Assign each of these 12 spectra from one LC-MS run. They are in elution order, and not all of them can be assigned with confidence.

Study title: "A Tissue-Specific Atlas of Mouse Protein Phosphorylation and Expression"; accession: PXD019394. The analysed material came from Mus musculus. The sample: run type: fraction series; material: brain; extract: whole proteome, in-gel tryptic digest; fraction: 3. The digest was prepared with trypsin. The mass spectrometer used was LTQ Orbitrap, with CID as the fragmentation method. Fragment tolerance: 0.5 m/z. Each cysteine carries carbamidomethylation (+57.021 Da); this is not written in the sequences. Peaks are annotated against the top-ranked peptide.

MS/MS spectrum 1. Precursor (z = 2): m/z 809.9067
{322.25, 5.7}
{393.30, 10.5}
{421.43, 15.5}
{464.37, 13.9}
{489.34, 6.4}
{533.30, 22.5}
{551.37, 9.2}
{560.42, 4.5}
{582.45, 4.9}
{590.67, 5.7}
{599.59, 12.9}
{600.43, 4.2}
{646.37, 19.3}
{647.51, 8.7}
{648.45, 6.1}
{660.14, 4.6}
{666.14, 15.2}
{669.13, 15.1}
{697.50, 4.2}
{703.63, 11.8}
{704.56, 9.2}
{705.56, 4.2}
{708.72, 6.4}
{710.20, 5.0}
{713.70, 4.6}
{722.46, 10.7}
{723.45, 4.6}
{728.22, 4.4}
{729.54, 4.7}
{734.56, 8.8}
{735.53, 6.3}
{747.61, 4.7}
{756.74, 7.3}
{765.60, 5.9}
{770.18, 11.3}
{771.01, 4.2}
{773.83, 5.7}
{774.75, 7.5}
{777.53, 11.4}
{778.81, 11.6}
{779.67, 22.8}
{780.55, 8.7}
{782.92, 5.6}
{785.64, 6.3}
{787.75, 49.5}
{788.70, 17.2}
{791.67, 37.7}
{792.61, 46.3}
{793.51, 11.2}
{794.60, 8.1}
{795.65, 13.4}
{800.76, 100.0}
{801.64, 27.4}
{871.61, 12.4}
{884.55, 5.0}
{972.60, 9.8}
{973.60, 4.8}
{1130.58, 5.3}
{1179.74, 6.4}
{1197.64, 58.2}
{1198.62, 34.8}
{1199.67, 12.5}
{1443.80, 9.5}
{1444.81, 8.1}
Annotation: 489.34 is y5, 560.42 is y6 +A, 734.56 is y8 +SS, 871.61 is y9 +H, 972.60 is y10 +T, 1197.64 is y12 +PQ, 599.59 is y12++, 728.22 is y14++ +TR, 421.43 is b3 +YTR, 646.37 is b5 +PQ, 747.61 is b6 +T, 884.55 is b7 +H, 666.14 is b13++, 1443.80 is b14 +I, 722.46 is b14++, 1179.74 is y12-H2O, 729.54 is b6-H2O, 393.30 is a3, 800.76 is parent-H2O++, 973.60 is y10 M+1, 1198.62 is y12 M+1, 1444.81 is b14 M+1
Match: YTRPQTHSSASGGIR isolated at M+1
Posterior probability: 0.99

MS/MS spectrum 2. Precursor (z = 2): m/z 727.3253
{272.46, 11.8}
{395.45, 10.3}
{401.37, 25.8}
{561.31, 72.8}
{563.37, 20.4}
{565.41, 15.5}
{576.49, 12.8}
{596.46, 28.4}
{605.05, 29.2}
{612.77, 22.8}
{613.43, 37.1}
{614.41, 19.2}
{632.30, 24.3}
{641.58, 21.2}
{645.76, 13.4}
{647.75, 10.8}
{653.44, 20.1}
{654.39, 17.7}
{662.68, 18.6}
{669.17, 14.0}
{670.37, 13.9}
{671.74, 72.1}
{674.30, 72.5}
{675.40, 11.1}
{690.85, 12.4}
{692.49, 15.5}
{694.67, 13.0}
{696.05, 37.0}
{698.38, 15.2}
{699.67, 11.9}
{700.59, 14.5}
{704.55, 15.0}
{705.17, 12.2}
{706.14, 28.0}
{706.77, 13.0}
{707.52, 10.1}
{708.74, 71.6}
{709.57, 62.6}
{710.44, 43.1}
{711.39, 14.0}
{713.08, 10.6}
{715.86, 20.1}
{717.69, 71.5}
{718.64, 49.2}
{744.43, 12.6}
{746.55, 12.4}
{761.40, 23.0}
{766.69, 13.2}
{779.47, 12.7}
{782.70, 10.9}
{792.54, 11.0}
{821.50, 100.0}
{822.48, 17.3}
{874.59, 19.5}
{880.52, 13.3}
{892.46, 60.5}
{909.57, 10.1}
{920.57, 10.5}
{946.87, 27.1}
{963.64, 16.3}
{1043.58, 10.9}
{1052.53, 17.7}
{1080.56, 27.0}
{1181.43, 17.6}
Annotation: 401.37 is y3 +EPR, 674.30 is y5 +LC, 821.50 is y6 +F, 892.46 is y7 +A, 1080.56 is y9 +ST, 632.30 is b7, 779.47 is b8 +F, 1052.53 is b10 +LC, 1181.43 is b11 +E, 761.40 is b8-H2O, 561.31 is y4 or b6, 717.69 is parent-H2O++, 675.40 is y5 M+1, 822.48 is y6 M+1
Match: ADGESTAFLCEPR isolated at M+1
Posterior probability: 0.99

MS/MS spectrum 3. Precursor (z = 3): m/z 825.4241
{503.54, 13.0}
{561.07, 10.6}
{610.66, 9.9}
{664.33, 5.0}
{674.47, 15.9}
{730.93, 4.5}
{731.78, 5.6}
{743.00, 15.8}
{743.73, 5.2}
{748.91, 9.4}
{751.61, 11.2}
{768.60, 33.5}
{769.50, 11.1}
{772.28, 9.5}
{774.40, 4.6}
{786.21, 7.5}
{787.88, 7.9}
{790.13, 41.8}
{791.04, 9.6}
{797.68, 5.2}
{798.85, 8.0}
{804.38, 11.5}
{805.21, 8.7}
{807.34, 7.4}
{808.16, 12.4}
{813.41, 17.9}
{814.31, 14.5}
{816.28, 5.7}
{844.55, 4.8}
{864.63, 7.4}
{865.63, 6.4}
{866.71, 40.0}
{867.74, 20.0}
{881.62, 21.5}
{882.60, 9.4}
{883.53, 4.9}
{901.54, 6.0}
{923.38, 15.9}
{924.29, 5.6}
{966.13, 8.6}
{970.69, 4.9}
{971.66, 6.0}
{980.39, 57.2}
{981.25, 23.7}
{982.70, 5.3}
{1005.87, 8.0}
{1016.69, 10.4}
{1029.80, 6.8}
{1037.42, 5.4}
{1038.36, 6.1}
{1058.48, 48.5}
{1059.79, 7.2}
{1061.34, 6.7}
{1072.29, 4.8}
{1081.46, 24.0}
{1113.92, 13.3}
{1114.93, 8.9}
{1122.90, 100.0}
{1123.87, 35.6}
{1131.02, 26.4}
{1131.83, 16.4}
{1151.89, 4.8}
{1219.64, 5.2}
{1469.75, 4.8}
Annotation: 503.54 is y9++, 561.07 is y10++ +N[Deamidated], 866.71 is y16++, 923.38 is y17++ +L, 980.39 is y18++ +N, 1029.80 is y19++ +V, 1058.48 is y20++ +G, 1122.90 is y21++ +E, 748.91 is y21+++, 1469.75 is b14
Match: TEEGVNLGQALLEN[Deamidated]GIIHHVSDK
Posterior probability: 0.55
Alternatives: something else, 0.45

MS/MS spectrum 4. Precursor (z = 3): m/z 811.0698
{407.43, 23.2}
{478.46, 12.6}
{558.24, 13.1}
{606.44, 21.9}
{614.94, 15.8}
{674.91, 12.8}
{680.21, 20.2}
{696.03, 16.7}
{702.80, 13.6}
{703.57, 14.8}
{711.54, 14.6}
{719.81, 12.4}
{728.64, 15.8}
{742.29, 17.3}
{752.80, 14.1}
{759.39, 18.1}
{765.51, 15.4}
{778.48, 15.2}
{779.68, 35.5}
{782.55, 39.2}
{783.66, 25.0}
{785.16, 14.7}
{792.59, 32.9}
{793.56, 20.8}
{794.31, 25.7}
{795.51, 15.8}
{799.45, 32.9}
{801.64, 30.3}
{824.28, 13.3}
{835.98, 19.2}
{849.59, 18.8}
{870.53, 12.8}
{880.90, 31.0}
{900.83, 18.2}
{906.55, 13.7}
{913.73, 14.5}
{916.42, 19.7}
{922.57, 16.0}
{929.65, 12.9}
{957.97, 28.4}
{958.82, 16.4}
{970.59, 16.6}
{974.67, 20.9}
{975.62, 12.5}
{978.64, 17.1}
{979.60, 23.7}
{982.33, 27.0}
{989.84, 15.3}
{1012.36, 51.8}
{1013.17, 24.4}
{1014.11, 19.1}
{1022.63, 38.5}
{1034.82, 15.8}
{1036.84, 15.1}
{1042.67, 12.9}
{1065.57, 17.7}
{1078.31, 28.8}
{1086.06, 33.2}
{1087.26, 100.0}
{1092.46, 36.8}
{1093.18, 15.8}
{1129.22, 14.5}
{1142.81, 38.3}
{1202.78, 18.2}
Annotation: 407.43 is y3 +M[Oxidation]LK, 478.46 is y4 +A, 606.44 is y5 +Q, 849.59 is y7 +DQ, 978.64 is y8 +E, 1065.57 is y9 +S, 614.94 is y10++ +Y, 922.57 is y16++, 1092.46 is y19++ +LNL, 974.67 is b9, 1202.78 is b11 +VE, 1012.36 is b18++, 1086.06 is b19++ +M[Oxidation], 782.55 is b14-H2O++, 975.62 is b9 M+1
Match: FVLNLSTAQVEYSEDQQAM[Oxidation]LK isolated at M+1
Posterior probability: 0.99

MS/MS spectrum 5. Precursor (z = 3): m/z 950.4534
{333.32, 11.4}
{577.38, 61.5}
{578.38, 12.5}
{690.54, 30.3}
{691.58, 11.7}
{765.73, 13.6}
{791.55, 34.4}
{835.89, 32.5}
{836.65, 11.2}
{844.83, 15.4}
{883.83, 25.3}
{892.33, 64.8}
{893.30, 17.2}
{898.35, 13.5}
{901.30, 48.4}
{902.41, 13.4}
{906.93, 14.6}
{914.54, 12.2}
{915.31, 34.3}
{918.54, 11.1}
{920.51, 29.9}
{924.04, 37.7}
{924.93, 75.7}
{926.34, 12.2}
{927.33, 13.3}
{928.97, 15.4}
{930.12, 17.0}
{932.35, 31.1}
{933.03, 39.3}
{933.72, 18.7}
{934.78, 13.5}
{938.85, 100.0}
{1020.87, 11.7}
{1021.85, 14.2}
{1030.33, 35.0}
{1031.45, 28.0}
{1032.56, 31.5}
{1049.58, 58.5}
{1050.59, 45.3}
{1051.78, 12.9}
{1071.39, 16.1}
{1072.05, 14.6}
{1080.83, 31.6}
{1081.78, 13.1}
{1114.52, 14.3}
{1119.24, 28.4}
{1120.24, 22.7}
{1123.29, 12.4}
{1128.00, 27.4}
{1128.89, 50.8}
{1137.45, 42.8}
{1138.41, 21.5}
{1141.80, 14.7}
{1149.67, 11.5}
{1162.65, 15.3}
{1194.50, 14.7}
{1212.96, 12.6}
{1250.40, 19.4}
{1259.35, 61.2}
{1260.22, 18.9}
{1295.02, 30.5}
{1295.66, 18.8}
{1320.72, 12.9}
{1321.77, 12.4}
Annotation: 333.32 is y3 +ASR, 577.38 is y5 +N[Deamidated]E, 690.54 is y6 +L, 791.55 is y7 +T, 920.51 is y8 +E, 1049.58 is y9 +E, 1162.65 is y10 +I, 1320.72 is y12 +GT, 1141.80 is b11, 765.73 is b15++, 844.83 is b17++ +GT, 901.30 is b18++ +I, 1030.33 is b20++ +EE, 1080.83 is b21++ +T, 1137.45 is b22++ +L, 1259.35 is b24++ +N[Deamidated]E, 1295.02 is b25++ +A, 1032.56 is y9-NH3, 1250.40 is b24-H2O++, 578.38 is y5 M+1, 691.58 is y6 M+1, 1050.59 is y9 M+1, 1321.77 is y12 M+1
Match: EHGYLGNLSAVASTEGTIEETLN[Deamidated]EASR
Posterior probability: 0.85
Alternatives: something else, 0.15

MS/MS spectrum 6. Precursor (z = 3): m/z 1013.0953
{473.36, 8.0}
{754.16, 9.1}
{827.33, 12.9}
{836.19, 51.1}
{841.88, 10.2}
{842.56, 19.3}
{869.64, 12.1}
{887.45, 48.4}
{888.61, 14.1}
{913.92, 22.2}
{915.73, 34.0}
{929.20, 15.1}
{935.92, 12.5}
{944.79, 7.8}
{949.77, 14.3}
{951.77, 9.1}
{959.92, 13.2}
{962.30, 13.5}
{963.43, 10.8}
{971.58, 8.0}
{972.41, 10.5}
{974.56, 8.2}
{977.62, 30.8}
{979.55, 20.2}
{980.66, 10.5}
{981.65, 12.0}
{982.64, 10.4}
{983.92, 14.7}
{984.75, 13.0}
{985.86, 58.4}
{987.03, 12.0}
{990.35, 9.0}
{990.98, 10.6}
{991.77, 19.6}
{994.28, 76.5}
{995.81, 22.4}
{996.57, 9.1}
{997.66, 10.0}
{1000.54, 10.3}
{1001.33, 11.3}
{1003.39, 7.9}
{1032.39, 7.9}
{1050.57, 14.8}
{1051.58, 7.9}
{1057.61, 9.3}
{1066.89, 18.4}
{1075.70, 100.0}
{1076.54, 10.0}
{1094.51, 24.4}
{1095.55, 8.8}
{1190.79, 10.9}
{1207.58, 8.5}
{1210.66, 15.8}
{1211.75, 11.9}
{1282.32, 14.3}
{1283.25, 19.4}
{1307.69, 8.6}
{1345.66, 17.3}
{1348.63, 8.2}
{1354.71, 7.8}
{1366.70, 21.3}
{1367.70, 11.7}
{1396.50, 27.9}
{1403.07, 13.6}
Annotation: 473.36 is y4, 979.55 is y8, 1094.51 is y9 +D, 1207.58 is y10 +L, 836.19 is y14++, 994.28 is y17++ +CGV, 1354.71 is y23++, 887.45 is b8, 1050.57 is b9 +Y, 1210.66 is b10 +C, 1366.70 is b12 +GV, 915.73 is b16++, 972.41 is b17++ +L, 1283.25 is b22++, 1032.39 is b9-H2O, 1348.63 is b12-H2O, 888.61 is b8 M+1, 980.66 is y8 M+1, 1051.58 is b9 M+1, 1095.55 is y9 M+1, 1211.75 is b10 M+1, 1367.70 is b12 M+1
Match: TLDPDDMVYCGVYDN[Deamidated]ALDNDNYNLAR
Posterior probability: 0.80
Alternatives: something else, 0.20

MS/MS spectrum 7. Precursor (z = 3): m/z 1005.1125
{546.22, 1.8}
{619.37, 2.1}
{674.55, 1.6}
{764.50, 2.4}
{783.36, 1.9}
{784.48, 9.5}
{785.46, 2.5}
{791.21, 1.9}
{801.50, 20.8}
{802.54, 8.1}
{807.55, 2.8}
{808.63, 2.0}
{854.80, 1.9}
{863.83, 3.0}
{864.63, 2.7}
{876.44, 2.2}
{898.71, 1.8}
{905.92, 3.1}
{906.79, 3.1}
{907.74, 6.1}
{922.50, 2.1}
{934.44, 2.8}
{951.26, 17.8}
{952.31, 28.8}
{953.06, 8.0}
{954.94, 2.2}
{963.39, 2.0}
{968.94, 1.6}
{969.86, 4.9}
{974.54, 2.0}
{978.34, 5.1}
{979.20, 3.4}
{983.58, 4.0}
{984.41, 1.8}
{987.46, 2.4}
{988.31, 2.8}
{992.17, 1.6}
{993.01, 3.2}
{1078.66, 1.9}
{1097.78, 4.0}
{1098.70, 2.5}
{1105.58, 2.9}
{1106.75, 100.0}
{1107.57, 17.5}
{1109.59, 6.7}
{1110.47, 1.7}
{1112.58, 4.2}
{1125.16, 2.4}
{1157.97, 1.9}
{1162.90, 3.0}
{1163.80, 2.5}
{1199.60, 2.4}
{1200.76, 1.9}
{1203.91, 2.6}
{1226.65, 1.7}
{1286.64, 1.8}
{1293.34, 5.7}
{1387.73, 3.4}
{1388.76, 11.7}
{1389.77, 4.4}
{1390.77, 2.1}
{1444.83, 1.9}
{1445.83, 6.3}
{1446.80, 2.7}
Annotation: 978.34 is y8, 951.26 is y17++, 1106.75 is y20++ +PDV, 801.50 is b7, 1112.58 is b10 +PDV, 1199.60 is b11 +S, 784.48 is b7-NH3 or b15-H2O++, 802.54 is b7 M+1, 979.20 is y8 M+1, 1200.76 is b11 M+1
Match: NLEAPYIPDVSSPSDTSN[Deamidated]FDVDDDMLR
Posterior probability: 0.75
Alternatives: something else, 0.25

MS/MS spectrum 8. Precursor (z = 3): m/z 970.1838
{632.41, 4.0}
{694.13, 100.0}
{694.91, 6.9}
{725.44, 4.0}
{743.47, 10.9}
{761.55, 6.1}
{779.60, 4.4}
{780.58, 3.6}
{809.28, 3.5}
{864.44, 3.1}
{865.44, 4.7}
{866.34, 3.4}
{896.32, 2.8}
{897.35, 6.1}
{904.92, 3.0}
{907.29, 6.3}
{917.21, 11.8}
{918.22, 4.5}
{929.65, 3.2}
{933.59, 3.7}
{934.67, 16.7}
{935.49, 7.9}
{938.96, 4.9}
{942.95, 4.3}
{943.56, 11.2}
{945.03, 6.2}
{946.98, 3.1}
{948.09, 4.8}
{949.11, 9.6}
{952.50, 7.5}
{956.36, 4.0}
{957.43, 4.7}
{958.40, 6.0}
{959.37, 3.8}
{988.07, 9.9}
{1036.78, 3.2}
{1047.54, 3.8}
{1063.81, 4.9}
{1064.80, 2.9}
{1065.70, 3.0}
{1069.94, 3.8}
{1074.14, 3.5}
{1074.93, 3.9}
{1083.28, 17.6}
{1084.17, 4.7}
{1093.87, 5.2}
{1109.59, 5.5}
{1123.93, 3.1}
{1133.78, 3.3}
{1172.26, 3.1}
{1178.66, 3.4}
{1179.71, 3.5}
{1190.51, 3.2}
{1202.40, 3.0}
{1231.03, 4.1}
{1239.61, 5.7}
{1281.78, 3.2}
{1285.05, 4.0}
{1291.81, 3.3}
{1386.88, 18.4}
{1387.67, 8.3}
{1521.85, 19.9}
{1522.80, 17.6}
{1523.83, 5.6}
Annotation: 1386.88 is y12, 694.13 is y12++, 1083.28 is y20++, 743.47 is b7, 1065.70 is b11, 1178.66 is b12 +L, 1291.81 is b13 +L, 1521.85 is b15 +TE, 632.41 is y5-H2O, 725.44 is b7-H2O, 949.11 is b19-H2O++, 1522.80 is b15 M+1
Match: QVTTPSEPPAGLLTEPPQATELQTVFR isolated at M+1
Posterior probability: 0.90

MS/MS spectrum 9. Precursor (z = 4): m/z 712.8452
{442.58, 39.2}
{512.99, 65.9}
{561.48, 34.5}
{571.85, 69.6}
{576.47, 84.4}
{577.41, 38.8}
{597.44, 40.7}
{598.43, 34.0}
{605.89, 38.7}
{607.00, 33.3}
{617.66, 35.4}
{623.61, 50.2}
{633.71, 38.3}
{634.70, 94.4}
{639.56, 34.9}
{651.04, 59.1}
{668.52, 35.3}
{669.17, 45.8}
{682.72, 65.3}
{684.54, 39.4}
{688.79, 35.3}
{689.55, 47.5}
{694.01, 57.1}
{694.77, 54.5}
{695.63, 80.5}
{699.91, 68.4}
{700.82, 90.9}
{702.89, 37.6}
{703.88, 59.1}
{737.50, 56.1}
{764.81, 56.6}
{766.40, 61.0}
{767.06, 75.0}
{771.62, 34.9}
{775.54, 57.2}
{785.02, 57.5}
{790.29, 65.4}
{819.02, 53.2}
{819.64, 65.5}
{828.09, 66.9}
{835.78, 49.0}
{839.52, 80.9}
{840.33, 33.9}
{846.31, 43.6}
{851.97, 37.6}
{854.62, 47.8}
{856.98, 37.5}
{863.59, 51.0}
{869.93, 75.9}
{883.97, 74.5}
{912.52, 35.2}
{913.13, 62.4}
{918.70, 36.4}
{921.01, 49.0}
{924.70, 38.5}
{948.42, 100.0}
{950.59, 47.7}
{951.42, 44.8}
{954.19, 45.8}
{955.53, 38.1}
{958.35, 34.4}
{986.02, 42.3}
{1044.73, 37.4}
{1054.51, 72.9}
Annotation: 790.29 is y7, 775.54 is y14++, 819.02 is y15++ +S, 854.62 is y16++ +A, 700.82 is b14++
Match: EHGYLGNLSAVASTEGTIEETLNEASR
Posterior probability: 0.45
Alternatives: WSEDVCAAHLTQRDGFQATTQGQLK isolated at M+1, 0.10; something else, 0.45
Different peptides fit this precursor.

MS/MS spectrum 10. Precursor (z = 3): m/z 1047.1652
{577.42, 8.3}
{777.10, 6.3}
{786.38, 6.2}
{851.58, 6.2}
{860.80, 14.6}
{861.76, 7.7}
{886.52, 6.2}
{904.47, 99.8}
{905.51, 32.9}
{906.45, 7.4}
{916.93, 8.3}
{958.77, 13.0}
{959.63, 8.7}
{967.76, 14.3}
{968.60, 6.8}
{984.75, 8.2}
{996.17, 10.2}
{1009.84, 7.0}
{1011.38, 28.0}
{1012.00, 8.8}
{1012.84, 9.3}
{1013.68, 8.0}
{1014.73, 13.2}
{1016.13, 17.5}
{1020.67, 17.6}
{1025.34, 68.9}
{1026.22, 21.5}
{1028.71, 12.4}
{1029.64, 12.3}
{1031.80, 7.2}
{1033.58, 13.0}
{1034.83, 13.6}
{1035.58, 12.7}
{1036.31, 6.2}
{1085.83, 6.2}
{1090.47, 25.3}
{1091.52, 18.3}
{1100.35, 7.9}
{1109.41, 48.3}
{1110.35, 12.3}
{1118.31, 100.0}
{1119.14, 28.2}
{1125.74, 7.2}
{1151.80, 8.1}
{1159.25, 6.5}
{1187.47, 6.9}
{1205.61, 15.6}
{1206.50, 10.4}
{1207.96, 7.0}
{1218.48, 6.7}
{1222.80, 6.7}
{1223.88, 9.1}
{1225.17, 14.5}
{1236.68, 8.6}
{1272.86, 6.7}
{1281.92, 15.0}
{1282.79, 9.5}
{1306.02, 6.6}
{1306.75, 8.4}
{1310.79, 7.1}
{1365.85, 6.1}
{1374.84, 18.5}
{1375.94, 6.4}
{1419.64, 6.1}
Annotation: 577.42 is y5, 904.47 is y8 +PTE, 1033.58 is y9 +E, 1090.47 is y10 +G, 1205.61 is y11 +D, 1306.75 is y12 +T, 1419.64 is y13 +L, 1118.31 is b22++, 1310.79 is b26++, 886.52 is y8-H2O, 1187.47 is y11-H2O, 905.51 is y8 M+1, 1091.52 is y10 M+1, 1206.50 is y11 M+1
Match: AQ[Deamidated]GSHPELSSPASILIMLTDGEPTEGETDR
Posterior probability: 0.30
Alternatives: AQGSHPELSSPASILIMLTDGEPTEGETDR isolated at M+1, 0.10; something else, 0.60

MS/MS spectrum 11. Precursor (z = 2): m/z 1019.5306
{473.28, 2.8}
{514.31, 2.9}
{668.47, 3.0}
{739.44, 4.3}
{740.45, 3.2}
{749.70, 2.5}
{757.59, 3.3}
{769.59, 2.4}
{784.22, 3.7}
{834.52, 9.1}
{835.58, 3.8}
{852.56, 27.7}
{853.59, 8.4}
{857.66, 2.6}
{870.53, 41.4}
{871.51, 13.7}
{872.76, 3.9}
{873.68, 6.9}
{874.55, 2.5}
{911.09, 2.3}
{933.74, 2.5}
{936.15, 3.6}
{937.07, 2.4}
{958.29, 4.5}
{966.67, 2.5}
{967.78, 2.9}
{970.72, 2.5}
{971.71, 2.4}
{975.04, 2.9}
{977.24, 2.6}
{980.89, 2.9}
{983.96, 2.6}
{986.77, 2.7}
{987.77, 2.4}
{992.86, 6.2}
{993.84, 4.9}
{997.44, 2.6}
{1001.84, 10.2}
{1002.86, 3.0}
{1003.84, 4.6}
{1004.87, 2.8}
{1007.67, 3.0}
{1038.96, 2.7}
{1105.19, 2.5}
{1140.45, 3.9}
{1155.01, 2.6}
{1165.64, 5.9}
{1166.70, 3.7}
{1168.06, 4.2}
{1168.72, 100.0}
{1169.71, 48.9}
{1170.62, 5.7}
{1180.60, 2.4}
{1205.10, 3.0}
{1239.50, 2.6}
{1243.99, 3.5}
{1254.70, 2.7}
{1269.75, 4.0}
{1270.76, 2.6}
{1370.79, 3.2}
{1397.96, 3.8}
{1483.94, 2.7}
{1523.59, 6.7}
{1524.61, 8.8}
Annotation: 873.68 is y7, 1168.72 is y10 +PPT, 1269.75 is y11 +T, 1370.79 is y12 +T, 1483.94 is y13 +I, 668.47 is b5, 769.59 is b6 +T, 870.53 is b7 +T, 1165.64 is b10 +PPT, 852.56 is b7-H2O, 853.59 is b7-H2O M+1, 871.51 is b7 M+1, 874.55 is y7 M+1, 1166.70 is b10 M+1, 1169.71 is y10 M+1, 1270.76 is y11 M+1
Match: YYLDITTPPTPLQLQQF
Posterior probability: 0.90
Cleavage: one end was not made by the enzyme

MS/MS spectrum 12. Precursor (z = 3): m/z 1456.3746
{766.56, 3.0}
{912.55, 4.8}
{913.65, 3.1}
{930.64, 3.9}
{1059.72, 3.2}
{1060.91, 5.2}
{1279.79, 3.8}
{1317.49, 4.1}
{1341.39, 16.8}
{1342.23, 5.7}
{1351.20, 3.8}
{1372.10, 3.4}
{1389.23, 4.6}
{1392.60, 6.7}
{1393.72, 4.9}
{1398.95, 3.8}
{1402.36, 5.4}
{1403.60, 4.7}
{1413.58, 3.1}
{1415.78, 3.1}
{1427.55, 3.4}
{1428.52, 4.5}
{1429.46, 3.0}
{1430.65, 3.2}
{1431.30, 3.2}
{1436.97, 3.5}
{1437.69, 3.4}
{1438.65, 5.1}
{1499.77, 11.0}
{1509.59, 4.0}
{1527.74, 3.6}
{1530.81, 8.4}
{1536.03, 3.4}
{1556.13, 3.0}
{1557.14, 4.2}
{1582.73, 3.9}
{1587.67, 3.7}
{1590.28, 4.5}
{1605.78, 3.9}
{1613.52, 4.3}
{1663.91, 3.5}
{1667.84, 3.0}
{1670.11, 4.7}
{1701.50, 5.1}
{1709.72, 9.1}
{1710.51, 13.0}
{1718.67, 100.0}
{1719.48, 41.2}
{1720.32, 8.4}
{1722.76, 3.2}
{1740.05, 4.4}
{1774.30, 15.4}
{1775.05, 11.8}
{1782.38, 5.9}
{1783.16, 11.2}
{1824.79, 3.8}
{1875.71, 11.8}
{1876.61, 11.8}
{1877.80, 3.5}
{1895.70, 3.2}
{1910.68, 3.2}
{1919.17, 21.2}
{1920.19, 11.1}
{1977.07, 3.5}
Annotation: nothing assigned
Match: unidentified